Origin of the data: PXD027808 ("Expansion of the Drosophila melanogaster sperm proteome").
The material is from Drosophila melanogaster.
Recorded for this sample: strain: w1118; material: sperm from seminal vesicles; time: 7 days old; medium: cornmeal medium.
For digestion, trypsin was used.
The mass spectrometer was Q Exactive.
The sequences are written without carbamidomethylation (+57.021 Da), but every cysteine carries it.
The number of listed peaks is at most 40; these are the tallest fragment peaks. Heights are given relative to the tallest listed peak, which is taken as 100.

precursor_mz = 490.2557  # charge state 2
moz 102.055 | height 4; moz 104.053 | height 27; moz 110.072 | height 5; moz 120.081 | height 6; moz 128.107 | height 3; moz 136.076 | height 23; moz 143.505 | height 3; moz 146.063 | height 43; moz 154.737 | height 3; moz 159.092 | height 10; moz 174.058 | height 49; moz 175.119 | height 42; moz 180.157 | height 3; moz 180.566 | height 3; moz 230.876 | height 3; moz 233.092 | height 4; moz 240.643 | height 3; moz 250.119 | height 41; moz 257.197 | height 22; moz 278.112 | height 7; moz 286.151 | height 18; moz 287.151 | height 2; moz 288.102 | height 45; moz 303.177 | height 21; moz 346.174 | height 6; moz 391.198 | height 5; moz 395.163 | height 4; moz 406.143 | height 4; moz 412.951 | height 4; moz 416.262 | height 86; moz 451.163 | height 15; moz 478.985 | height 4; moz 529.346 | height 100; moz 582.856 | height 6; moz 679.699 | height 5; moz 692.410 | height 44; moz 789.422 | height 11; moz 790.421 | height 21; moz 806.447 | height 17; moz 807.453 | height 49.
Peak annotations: 175.119 y1 | 303.177 y2 | 416.262 y3 | 529.346 y4 | 692.410 y5 | 806.447 y6 | 174.058 b1 | 288.102 b2 | 451.163 b3 | 286.151 y2-NH3 | 789.422 y6-NH3 | 146.063 a1 | 250.119 internal NY-CO | 278.112 internal NY | 391.198 internal NYL | 104.053 immonium M | 136.076 immonium Y
Call: [Acetyl]-MNYLIQR (99%)
Modifications: acetylation on the N-terminus
Chemical formula: C43H70N12O12S
Theoretical neutral mass: 978.4957 Da
Precursor error: +1.2 ppm
Share of listed intensity explained: 77%
Backbone bonds with an ion: 6 of 6
Organism: Drosophila melanogaster
Order not shown by the fragments: none